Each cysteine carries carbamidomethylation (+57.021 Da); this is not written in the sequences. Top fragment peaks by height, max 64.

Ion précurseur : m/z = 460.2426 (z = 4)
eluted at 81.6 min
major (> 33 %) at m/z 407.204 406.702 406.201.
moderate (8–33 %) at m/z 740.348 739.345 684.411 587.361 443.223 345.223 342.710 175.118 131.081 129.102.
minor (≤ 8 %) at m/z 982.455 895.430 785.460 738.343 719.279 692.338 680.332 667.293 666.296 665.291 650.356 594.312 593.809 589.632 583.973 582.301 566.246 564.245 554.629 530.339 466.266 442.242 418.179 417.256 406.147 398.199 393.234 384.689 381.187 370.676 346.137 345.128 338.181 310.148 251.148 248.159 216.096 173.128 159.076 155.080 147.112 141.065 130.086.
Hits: {"ASATAHIGETNTPGLGGKR": "99%"}
Mods: none; Theoretical neutral mass: 1836.9442 Da; Bonds covered: 9 of 18; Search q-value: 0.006; Observed mass: 1836.941 Da; Residues whose order the peaks leave open: A1-S2, A3-H6, G8-N11, G16-K18
Marked peaks:
y7 684.411
y7²⁺ 342.710
y6 587.361
a2 131.081
y1 175.118
b2 159.076
y4 417.256
y5 530.339
y8²⁺ 393.234
y8 785.460
y12²⁺+i 594.312
internal ATAH 381.187
y13²⁺ 650.356
y12²⁺ 593.809
b2-H2O 141.065
internal TAH 310.148

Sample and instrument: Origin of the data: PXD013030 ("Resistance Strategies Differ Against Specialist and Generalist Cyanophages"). Sample details: organism: Synechococcus; treatment: cyanophage infection. The enzyme used for digestion was trypsin. The instrument in this experiment was Q Exactive; ions were fragmented by HCD.